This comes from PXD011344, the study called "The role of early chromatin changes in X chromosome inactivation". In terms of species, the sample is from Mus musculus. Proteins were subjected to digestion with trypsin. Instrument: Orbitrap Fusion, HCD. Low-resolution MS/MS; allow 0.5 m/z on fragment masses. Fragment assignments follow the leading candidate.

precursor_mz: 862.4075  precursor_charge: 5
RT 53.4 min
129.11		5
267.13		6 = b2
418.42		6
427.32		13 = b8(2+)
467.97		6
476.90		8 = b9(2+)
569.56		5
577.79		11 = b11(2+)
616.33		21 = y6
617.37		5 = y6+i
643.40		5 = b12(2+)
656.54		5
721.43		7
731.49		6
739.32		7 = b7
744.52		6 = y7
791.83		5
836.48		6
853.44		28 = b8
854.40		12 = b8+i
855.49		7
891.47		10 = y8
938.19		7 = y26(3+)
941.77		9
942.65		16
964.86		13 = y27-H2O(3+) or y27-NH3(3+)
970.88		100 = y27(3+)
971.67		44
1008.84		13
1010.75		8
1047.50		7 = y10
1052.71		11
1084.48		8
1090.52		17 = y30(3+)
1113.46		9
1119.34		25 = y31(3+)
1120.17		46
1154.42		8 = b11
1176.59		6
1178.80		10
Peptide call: EHGGETQNVSDMIPLDKTHSYSPLETQHGAGVFQPESAGR via the M+1 peak
ID confidence: 85%
Not ruled out: -
Monoisotopic mass: 4305.9985 Da; Cleavages seen: 13 of 39; Precursor neutral mass: 4307.001 Da (M+1 peak)